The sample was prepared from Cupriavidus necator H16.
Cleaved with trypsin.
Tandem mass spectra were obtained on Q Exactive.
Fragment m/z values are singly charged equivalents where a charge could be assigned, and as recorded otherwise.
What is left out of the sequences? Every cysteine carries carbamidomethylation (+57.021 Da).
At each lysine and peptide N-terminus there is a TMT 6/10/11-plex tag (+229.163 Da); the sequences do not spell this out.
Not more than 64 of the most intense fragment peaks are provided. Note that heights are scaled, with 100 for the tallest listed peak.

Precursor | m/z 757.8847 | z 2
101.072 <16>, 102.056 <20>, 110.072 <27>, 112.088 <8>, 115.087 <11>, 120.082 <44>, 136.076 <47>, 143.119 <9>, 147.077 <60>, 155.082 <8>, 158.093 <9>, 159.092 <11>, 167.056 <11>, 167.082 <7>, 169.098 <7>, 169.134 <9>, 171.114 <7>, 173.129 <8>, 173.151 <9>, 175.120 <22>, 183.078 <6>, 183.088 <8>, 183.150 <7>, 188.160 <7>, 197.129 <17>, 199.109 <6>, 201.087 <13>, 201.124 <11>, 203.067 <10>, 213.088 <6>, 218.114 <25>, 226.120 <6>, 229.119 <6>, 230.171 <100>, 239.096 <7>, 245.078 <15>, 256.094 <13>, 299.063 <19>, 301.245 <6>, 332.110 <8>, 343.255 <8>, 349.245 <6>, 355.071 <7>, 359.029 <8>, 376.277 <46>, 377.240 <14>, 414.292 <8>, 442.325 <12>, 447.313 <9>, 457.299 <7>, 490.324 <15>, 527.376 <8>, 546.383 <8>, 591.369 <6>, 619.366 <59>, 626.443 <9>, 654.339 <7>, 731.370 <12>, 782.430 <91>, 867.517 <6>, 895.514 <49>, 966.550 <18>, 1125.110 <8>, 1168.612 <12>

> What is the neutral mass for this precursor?
Computed: 1513.755 Da. Method: (m/z − 1.00728) × 2.

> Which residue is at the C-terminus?
That is glutamine (Q).

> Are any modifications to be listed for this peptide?
None to report.

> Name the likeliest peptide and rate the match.
FLEYLASDEAQ
How sure: secure

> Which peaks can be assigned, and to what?
101.072: imm Q, 102.056: imm E, 120.082: imm F, 136.076: imm Y, 147.077: y1, 201.087: y2-NH3, 203.067: int SD, 218.114: y2, 230.171: intact tag, 245.078: int DE, 332.110: int SDE, 349.245: a1, 377.240: b1, 490.324: b2, 591.369: a3, 619.366: b3, 782.430: b4, 867.517: a5, 895.514: b5, 966.550: b6, 1168.612: b8

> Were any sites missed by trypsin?
None.

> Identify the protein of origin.
ABC-type transporter, periplasmic component: FeTfamily (H16_A0759, Q0KDL4), residues 279 to 289.

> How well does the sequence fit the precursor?
The calculated m/z is 757.8824, so the error is +3.0 ppm.